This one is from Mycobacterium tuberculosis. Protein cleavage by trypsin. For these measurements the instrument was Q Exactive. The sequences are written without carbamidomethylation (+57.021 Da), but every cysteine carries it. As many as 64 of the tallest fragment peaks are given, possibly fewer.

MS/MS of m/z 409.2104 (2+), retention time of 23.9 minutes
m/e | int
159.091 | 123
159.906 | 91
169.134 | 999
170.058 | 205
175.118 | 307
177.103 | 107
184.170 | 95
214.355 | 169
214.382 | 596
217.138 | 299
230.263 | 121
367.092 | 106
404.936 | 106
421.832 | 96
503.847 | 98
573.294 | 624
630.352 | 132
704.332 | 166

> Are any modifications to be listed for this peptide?
No modification to report.

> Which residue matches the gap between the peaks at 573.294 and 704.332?
The step is 131.038; methionine (M) has residue mass 131.040 and matches it.

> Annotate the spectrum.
{"573.294": "y(5)", "175.118": "y(1)", "217.138": "a(2)", "704.332": "y(6)"}

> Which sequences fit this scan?
LMGFGHR, probability 90%